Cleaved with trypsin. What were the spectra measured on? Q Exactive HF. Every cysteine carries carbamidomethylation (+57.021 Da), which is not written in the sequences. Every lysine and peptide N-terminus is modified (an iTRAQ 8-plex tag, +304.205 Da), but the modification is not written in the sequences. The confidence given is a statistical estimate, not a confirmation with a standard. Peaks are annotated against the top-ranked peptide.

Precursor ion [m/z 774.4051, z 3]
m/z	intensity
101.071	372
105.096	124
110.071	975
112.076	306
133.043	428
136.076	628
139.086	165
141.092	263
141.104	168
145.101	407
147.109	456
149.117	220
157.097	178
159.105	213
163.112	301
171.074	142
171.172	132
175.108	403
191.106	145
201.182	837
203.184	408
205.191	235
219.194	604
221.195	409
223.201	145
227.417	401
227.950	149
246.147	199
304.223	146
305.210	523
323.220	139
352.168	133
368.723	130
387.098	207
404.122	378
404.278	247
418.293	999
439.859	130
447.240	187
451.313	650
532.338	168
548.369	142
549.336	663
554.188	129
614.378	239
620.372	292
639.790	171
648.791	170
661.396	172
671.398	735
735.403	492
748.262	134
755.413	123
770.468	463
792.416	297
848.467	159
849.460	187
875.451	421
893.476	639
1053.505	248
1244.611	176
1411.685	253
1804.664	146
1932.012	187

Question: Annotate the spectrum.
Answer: 101.071 = Imm-Q, 133.043 = Imm-C(cam), 136.076 = Imm-Y, 305.210 = intact tag, 404.122 = internal CQD, 418.293 = b1, 451.313 = y1, 549.336 = b2, 614.378 = y2, 620.372 = b3, 671.398 = y3, 735.403 = b4, 770.468 = y4, 792.416 = b5, 875.451 = b6-H2O, 893.476 = b6, 1053.505 = b7

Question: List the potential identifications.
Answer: LMADGTCQDAAIVGYK
Certainty: high